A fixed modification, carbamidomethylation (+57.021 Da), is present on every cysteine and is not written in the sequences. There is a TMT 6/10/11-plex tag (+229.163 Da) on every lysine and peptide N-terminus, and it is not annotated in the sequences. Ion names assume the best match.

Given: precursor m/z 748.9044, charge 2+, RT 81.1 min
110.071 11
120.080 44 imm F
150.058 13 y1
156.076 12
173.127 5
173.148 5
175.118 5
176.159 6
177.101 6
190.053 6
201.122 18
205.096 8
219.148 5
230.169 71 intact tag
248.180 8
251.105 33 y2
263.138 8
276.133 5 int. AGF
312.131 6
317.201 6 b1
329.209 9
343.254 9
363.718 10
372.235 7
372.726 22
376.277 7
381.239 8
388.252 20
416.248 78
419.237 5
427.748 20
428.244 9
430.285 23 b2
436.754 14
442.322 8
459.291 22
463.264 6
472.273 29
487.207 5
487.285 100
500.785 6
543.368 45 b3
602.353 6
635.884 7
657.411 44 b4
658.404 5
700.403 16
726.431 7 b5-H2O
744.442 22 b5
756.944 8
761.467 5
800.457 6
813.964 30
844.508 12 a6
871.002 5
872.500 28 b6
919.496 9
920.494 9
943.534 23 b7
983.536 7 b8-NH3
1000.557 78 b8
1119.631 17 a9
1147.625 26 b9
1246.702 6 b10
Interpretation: SLINSQAGFVTM
Match confidence: 99%
Other possibilities: none in contention
Formula: C63[13C]4H110N15[15N]O20S | Calculated monoisotopic mass: 1495.7908 Da | Intensity explained: 46% | From protein: Nucleolar RNA helicase 2 (Ddx21, Q9JIK5) | Residues: 700-711 | Observed mass: 1495.794 Da | Residues the ladder does not order: none

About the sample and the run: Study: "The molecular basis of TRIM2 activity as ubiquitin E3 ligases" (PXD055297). Organisms in this study: Homo sapiens and Mus musculus. Sample details: method: TMT isobaric labelling, high pH reversed-phase fractionation, nanoLC-MS/MS DDA; fraction: fraction 3. The proteins had been digested by trypsin. Fragmented using HCD.